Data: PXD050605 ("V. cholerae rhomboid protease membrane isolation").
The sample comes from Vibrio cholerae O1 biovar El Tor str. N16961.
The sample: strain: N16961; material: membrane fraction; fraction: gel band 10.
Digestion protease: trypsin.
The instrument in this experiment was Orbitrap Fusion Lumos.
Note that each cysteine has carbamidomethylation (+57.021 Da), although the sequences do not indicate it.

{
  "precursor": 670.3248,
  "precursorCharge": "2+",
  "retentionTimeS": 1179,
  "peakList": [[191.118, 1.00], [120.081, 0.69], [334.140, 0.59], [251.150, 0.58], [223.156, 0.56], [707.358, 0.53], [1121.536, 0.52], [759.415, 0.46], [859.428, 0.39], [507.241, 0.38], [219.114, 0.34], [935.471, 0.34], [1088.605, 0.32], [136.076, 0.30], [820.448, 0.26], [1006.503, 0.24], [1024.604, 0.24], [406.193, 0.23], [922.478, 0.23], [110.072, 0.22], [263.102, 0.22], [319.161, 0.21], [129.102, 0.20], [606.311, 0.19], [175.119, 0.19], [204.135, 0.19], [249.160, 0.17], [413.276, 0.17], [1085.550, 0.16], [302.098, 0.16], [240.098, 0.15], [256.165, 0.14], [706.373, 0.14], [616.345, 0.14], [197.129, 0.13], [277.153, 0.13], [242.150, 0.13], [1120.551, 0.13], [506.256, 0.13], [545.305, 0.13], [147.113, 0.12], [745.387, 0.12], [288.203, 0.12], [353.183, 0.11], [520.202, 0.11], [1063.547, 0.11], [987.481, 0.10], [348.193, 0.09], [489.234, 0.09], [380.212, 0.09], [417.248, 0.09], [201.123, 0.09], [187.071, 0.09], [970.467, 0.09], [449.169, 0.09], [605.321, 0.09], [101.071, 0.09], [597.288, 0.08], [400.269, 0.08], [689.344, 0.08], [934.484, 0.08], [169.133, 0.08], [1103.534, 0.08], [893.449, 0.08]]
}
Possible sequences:
  AFDADITVTSN[Deamidated]GK (firm)
Modified residues: deamidation on N11
Molecular formula: C57H90N14O23
Monoisotopic mass: 1338.6303 Da
Precursor mass error: +3.5 ppm
Source protein: Phosphocarrier protein HPr (ptsH, Q9KTD6)
Protein's organism: Vibrio cholerae
Residues whose order the peaks leave open: A1-F2
Fragment matches:
- y1, 147.113
- y2, 204.135
- y3, 319.161
- y4, 406.193
- y5, 507.241
- y6, 606.311
- y7, 707.358
- y8, 820.448
- y9, 935.471
- y10, 1006.503
- y11, 1121.536
- b2, 219.114
- b3, 334.140
- b5, 520.202
- y1-H2O, 129.102
- y5-H2O, 489.234
- y7-H2O, 689.344
- y11-H2O, 1103.534
- a2, 191.118
- DA internal, 187.071
- TV internal, 201.123
- FD internal, 263.102
- DAD internal, 302.098
- FDAD internal, 449.169
- imm. F, 120.081